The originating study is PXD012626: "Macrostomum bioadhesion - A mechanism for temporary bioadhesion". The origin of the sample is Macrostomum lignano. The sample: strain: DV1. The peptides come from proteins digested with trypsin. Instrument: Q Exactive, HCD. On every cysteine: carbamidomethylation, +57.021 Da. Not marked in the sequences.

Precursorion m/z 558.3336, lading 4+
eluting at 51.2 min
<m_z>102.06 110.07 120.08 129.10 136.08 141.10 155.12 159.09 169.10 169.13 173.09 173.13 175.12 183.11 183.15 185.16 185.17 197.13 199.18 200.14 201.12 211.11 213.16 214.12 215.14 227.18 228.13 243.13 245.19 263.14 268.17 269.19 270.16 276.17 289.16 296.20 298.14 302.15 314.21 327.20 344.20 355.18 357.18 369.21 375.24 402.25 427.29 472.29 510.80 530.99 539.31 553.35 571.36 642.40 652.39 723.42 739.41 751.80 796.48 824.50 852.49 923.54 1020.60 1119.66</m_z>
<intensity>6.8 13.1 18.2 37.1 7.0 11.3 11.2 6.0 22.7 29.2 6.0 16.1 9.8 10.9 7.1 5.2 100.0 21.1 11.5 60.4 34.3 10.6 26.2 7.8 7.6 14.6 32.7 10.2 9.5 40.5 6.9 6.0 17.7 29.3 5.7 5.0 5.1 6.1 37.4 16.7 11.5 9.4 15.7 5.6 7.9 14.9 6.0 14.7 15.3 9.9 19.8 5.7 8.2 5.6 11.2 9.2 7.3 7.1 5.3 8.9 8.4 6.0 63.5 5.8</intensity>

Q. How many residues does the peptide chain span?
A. Peptide length = 20 residues.

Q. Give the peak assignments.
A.
185.17: a2
1020.60: y9
213.16: b2
539.31: y4
120.08: imm F
270.16: y4 2+
327.20: b3
357.18: int(NLE)
510.80: y9 2+
402.25: y3
472.29: int(PVFK)
110.07: imm H
344.20: int(PVF)
652.39: y5
530.99: y14 3+
175.12: y1
723.42: y6
571.36: int(PVFKV)
375.24: int(VFK)
268.17: int(APV)
102.06: imm E
923.54: y8
1119.66: y10
289.16: y2
369.21: int(PSLA)
298.14: int(EAP)

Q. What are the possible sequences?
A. LVNLEAPVFKVPSLAIHLNR (high, 99%)

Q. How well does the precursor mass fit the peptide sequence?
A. The expected m/z is 558.3322, making the error +2.5 ppm.

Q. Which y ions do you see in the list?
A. y1, y2, y3, y4, y5, y6, y8, y9, y10 and y14.

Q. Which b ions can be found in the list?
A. b2 and b3.